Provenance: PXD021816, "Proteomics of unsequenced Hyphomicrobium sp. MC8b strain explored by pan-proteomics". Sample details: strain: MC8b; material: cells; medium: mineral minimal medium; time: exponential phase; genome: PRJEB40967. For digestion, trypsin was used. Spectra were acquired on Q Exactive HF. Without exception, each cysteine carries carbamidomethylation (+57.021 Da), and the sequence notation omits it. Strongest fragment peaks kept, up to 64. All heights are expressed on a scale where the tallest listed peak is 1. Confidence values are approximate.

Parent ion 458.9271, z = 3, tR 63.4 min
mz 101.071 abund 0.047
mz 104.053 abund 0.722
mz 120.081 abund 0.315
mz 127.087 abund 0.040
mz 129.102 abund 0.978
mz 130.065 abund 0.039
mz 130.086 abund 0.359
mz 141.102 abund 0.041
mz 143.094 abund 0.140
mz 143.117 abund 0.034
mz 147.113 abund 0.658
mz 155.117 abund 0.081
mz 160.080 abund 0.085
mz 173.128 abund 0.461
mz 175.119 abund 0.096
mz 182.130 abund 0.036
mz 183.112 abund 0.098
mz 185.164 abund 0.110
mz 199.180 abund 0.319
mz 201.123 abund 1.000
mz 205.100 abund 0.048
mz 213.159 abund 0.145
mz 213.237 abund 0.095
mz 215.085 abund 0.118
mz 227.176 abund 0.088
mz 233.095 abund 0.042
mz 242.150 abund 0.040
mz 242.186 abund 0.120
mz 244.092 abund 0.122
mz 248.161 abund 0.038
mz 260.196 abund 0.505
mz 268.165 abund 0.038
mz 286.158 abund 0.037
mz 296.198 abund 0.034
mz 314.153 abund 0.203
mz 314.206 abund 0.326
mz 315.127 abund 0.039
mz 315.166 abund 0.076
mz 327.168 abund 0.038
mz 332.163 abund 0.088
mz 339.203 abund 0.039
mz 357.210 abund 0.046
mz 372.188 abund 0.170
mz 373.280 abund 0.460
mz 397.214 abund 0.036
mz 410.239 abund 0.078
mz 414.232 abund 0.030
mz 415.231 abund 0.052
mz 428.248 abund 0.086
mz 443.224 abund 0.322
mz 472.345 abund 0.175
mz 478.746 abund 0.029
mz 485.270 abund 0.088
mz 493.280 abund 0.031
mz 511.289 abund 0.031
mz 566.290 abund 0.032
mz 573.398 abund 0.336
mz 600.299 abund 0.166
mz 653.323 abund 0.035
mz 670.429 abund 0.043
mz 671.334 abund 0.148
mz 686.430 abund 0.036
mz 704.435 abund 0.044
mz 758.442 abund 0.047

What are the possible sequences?
1) DLKADGAMTVLLK (secure, 98%)

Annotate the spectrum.
y1: 147.113
y2: 260.196
y3: 373.280
y4: 472.345
y5: 573.398
y6: 704.435
b3: 357.210
b4: 428.248
b6: 600.299
b7: 671.334
y1-H2O: 129.102
y1-NH3: 130.086
y2-H2O: 242.186
y6-H2O: 686.430
y7-NH3: 758.442
b3-H2O: 339.203
b4-H2O: 410.239
b7-H2O: 653.323
b7-H2O++: 327.168
a2: 201.123
int VL-CO: 185.164
int LL-CO: 199.180
int MT-CO: 205.100
int VL: 213.159
int MT-H2O: 215.085
int LL: 227.176
int MT: 233.095
int ADG: 244.092
int TVL-H2O: 296.198
int MTV-H2O: 314.153
int TVL: 314.206
int ADGA: 315.127
int KAD: 315.166
int MTV: 332.163
int KADG: 372.188
imm M: 104.053

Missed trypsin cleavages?
Missed sites: 1, after K3.

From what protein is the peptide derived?
Formate--tetrahydrofolate ligase (fhs, A0A1I7MWQ8, Hyphomicrobium facile), residues 241 to 253; the same sequence is also encoded elsewhere (other genes: 1).

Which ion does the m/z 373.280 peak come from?
That peak, m/z 373.280, is y3: the last 3 residues (LLK), charge 1+.